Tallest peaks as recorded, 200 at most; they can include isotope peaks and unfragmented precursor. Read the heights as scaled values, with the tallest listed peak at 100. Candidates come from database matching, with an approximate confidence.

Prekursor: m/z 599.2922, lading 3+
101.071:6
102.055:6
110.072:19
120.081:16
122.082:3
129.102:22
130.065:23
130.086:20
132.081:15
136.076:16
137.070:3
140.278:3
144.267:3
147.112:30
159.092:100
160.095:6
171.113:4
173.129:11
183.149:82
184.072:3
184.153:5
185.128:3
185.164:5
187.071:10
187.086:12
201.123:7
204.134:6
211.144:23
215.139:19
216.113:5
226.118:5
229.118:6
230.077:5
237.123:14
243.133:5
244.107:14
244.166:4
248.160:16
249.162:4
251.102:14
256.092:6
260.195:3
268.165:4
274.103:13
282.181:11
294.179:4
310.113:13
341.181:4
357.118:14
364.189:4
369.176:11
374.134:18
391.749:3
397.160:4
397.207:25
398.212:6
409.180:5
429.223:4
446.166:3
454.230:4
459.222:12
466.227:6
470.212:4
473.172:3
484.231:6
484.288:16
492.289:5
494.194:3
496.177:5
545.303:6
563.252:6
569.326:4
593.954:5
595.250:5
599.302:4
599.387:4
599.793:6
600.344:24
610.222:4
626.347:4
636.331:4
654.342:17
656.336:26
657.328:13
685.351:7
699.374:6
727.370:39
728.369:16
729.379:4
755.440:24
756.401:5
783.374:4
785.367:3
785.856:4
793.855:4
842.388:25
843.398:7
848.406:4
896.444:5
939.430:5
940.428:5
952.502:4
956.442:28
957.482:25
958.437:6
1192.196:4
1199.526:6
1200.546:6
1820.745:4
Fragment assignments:
147.112 y1 +K
248.160 y2 +T
484.288 y4 +HV
656.336 y6 +GD
727.370 y7 +A
364.189 y7(2+)
842.388 y8 +D
956.442 y9 +N
1199.526 y11 +GW
211.144 b2 +PI
282.181 b3 +A
397.207 b4 +D
484.231 b5 +S
654.342 b7 +LG
129.102 y1-H2O
130.086 y1-NH3
470.212 y9-NH3(2+)
563.252 y10-NH3(2+)
466.227 b5-H2O
636.331 b7-H2O
183.149 a2
626.347 a7
171.113 internal LG
173.129 internal SL-CO
185.128 internal IA
187.071 internal AD
201.123 internal SL
216.113 internal GW-CO
230.077 internal ND
244.107 internal GW
256.092 internal ADS-H2O
274.103 internal ADS
310.113 internal GDH
409.180 internal GDHV
110.072 H immonium
159.092 W immonium
160.095 W immonium+i
184.153 a2+i
249.162 y2+i
398.212 b4+i
728.369 y7+i
729.379 y7+2i
843.398 y8+i
Shortlist: {"PIADSLGWNDAGDHVTK": 0.99}
Modifications: none
Error: +0.6 ppm
Taxon: Homo sapiens
Precursor neutral mass: 1794.855 Da

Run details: Source organism: Homo sapiens. Conditions of this sample: method: Q Exactive, LC-MS/MS. Enzyme: trypsin. The peptide ions were fragmented by HCD.